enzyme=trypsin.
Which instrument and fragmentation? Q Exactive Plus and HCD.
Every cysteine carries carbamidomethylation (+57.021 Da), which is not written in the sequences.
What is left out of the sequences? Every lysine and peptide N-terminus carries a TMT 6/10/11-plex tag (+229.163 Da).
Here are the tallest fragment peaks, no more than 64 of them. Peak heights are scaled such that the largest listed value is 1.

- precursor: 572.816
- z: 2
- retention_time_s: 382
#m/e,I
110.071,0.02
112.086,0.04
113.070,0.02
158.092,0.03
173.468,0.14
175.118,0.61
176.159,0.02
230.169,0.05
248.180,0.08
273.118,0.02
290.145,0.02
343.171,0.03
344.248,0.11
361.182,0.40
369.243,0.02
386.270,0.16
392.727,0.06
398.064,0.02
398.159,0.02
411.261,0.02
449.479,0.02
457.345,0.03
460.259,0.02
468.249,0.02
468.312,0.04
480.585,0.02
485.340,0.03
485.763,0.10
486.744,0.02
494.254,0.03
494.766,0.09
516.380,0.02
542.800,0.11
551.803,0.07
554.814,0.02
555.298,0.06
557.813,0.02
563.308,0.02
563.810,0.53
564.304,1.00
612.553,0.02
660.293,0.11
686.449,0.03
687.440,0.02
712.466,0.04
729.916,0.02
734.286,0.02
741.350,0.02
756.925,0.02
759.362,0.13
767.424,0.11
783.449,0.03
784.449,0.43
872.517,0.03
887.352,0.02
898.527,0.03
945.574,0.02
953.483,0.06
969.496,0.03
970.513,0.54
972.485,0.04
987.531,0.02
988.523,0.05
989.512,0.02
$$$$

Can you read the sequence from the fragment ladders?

The precursor is at m/z 572.816, its charge is 2+, and its neutral mass is 1143.617 Da.

y series, C-terminal residue first, counted from water plus a proton (19.018):
y1 175.118: +156.100 = R
y2 290.145: +115.027 = D
y3 361.182: +71.037 = A
y(n) 660.293: +299.111 = a stretch that the mass alone does not identify
y(n) 759.362: +99.069 = V
What remains between the final y ion and the whole peptide (MH+)? 385.26 = R with the terminal +229.16

b ions in order from the N-terminus, measured from a proton (1.007):
b1 386.270: +385.263 = R with the terminal +229.16
b2 485.340: +99.070 = V
b(n) 784.449: +299.109 = a stretch that the mass alone does not identify
b(n) 970.513: +186.064 = a mass that would fit W, or A + D, or E + G
From the end of the b ladder to the whole peptide (MH+, less water): 156.10 = R

Putting the steps together: RV<gap 299.109>ADR. This is not a full sequence.

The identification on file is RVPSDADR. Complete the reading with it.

299.109 Da is PSD, whose residues add up to 299.112.
Total: 1143.620 Da calculated, 1143.617 Da from the precursor.

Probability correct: 0.95
Annotated peaks: 112.086 immonium R-NH3, 158.092 y1-NH3, 175.118 y1, 230.169 cleaved tag, 273.118 y2-NH3, 290.145 y2, 343.171 y3-H2O, 361.182 y3, 386.270 b1, 392.727 b5^2+, 457.345 a2, 468.312 b2-NH3, 485.340 b2, 485.763 b7^2+, 563.810 p-H2O^2+, 564.304 p-NH3^2+, 660.293 y6, 741.350 y7-H2O, 759.362 y7, 767.424 b5-NH3, 784.449 b5, 953.483 b7-NH3, 970.513 b7